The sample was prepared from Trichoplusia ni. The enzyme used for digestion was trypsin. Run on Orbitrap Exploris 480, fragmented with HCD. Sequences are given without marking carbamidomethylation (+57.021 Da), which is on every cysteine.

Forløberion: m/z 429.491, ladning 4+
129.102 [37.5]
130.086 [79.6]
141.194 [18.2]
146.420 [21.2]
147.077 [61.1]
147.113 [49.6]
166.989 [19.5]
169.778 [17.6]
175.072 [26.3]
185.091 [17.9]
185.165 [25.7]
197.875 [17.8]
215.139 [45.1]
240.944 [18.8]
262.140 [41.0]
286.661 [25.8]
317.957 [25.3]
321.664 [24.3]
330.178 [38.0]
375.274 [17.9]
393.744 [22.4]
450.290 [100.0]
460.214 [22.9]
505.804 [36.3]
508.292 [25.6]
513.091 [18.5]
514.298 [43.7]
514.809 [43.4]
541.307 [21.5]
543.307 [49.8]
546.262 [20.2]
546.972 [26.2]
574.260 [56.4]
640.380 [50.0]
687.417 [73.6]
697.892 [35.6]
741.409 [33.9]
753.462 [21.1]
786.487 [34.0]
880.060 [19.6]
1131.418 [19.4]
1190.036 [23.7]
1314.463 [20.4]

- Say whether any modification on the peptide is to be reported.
  Modifications to report: none.

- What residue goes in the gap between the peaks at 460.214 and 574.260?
  The interval measures 114.046 and matches asparagine (N), residue mass 114.043.

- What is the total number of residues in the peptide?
  It contains 15 residues.

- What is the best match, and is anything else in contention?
  #1 SSERNIELVARVVDK [secure, 99%]

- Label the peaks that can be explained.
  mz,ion
147.113,y1
262.140,y2
687.417,y6
786.487,y7
393.744,y7++
450.290,y8++
514.809,y9++
514.298,y13+++
543.307,y14+++
175.072,b2
460.214,b4
574.260,b5
129.102,y1-H2O
130.086,y1-NH3
505.804,y9-H2O++
147.077,a2
546.262,a5

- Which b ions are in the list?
  b2, b4 and b5.

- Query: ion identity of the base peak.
  mz=450.290; ion=y8++; description=the last 8 residues (LVARVVDK), charge 2+